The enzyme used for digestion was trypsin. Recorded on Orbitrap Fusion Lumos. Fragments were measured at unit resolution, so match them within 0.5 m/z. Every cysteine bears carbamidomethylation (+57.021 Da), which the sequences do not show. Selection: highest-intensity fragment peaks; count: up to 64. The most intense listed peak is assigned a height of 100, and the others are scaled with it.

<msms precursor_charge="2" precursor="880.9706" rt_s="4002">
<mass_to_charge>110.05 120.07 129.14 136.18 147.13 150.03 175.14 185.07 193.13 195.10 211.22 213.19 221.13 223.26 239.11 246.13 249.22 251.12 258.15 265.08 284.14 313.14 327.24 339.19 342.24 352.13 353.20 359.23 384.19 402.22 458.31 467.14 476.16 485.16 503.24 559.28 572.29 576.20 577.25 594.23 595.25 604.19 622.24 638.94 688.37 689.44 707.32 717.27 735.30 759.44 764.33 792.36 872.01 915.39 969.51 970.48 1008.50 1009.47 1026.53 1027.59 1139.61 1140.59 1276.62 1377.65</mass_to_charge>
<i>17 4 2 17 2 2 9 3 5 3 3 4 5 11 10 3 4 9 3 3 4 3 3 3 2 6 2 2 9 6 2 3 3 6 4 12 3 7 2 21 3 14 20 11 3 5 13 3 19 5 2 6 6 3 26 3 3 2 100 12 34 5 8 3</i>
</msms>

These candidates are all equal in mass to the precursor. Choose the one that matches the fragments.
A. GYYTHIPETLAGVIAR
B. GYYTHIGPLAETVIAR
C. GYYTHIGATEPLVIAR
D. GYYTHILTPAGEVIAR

Answer: B
Ion matches (b and y): 15 for A, 20 for B, 17 for C and 16 for D.

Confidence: 99%
Marked peaks: 110.05 imm. H | 136.18 imm. Y | 175.14 y1 | 193.13 a2 | 221.13 b2 | 246.13 y2 | 342.24 y3-NH3 | 359.23 y3 | 384.19 b3 | 458.31 y4 | 467.14 b4-H2O | 485.16 b4 | 559.28 y5 | 594.23 a5 | 604.19 b5-H2O | 622.24 b5 | 638.94 y12++ | 688.37 y6 | 689.44 y13++ | 707.32 a6 | 717.27 b6-H2O | 735.30 b6 | 759.44 y7 | 764.33 a7 | 792.36 b7 | 872.01 precursor-H2O++ | 969.51 y9 | 970.48 y9 isotope | 1008.50 y10-H2O | 1026.53 y10 | 1027.59 y10 isotope | 1139.61 y11 | 1140.59 y11 isotope | 1276.62 y12 | 1377.65 y13